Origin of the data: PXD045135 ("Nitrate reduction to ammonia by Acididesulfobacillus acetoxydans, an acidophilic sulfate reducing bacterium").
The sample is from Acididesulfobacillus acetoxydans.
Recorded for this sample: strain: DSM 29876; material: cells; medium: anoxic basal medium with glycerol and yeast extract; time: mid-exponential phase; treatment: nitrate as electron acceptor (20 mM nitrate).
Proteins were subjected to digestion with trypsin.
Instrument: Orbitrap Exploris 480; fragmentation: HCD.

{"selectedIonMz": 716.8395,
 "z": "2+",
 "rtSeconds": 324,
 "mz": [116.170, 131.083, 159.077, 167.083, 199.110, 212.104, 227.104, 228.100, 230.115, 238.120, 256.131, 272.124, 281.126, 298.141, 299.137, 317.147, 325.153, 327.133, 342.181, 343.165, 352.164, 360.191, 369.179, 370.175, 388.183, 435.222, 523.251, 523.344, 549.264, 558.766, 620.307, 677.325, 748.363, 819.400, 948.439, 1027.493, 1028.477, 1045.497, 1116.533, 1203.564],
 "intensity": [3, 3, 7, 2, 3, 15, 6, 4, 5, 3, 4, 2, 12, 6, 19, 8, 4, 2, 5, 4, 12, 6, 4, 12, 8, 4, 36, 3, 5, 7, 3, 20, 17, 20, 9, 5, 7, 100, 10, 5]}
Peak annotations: a(2) 131.08, b(2) 159.08, PE-CO internal 199.11, b(3)-H2O 212.10, PE internal 227.10, b(3) 230.12, SAP-H2O internal 238.12, SAP internal 256.13, EAA internal 272.12, APE internal 298.14, b(4)-H2O 299.14, b(4) 317.15, y(4)-H2O 360.19, APEA internal 369.18, b(5)-H2O 370.18, b(5) 388.18, y(5) 435.22, y(12)^2 523.25, y(6) 549.26, y(13)^2 558.77, y(7) 620.31, y(8) 677.33, y(9) 748.36, y(10) 819.40, y(11) 948.44, y(12)-H2O 1027.49, y(12)-NH3 1028.48, y(12) 1045.50, y(13) 1116.53, y(14) 1203.56
Peptide: ASASAPEAAGANGSSGK 0.99
Modified residues: none
Explained intensity: 87%
Bonds covered: 11 of 16
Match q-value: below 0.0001
Organism: Acididesulfobacillus acetoxydans